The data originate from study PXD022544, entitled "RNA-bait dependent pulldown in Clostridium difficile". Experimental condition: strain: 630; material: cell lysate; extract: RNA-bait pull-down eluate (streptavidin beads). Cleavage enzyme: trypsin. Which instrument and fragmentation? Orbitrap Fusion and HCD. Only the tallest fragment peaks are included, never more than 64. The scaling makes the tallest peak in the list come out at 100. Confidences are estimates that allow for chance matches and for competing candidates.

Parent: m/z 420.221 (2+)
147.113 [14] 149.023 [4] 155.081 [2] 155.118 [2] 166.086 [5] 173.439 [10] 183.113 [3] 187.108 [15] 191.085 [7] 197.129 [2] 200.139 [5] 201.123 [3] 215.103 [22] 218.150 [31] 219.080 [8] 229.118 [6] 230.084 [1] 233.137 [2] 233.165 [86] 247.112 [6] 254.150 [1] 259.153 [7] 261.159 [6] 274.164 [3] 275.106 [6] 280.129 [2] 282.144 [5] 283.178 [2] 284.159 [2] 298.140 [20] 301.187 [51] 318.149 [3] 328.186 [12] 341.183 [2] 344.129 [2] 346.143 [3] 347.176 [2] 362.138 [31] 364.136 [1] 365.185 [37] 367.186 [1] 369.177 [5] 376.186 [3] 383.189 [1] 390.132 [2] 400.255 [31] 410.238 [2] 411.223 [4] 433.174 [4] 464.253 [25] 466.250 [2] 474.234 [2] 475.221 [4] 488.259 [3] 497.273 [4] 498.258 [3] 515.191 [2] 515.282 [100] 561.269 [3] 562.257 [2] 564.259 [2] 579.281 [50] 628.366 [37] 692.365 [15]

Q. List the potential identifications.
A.
1. FLDVM[Oxidation]AK (prob. 99%)

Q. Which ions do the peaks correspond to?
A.
  147.113 y1+
  218.150 y2+
  365.185 y3+
  464.253 y4+
  579.281 y5+
  692.365 y6+
  261.159 b2+
  376.186 b3+
  200.139 y2-H2O+
  201.123 y2-NH3+
  301.187 y3-CH4SO+
  347.176 y3-H2O+
  400.255 y4-CH4SO+
  515.282 y5-CH4SO+
  561.269 y5-H2O+
  562.257 y5-NH3+
  628.366 y6-CH4SO+
  233.165 a2+
  318.149 internal VM[Oxidation]A
  328.186 internal LDV
  362.138 internal DVM[Oxidation]
  433.174 internal DVM[Oxidation]A
  475.221 internal LDVM[Oxidation]

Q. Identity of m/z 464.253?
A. m/z 464.253 is identified as y4+, representing the last 4 residues (VMAK), charge 1+.